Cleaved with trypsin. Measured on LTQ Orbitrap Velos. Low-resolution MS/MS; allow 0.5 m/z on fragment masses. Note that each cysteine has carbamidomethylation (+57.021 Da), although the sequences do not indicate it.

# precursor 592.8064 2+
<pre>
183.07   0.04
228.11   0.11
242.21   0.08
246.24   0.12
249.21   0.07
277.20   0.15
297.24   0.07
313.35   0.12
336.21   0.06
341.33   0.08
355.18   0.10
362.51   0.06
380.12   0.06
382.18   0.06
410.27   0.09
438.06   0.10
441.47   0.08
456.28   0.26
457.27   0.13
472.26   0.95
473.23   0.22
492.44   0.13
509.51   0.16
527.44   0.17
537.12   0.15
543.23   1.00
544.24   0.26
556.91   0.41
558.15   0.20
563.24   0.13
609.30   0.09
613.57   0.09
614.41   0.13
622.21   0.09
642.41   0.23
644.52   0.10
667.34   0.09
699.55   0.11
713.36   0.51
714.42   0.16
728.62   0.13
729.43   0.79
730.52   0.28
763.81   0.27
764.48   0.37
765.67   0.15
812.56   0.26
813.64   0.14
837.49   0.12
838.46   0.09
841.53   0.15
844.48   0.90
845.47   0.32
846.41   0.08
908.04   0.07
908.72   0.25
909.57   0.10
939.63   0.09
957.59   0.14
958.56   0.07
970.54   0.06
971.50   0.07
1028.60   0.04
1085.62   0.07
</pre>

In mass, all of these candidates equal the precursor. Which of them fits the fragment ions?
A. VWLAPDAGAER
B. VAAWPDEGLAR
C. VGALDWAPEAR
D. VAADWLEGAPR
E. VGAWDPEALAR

VGALDWAPEAR, candidate C.

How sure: 0.99
Identified fragments: 228.11 b3, 246.24 y2, 313.35 a4, 341.33 b4, 456.28 b5, 472.26 y4, 473.23 y4 M+1, 543.23 y5, 544.24 y5 M+1, 614.41 a6, 642.41 b6, 713.36 b7, 714.42 b7 M+1, 729.43 y6, 730.52 y6 M+1, 844.48 y7, 845.47 y7 M+1, 957.59 y8, 958.56 y8 M+1, 1028.60 y9, 1085.62 y10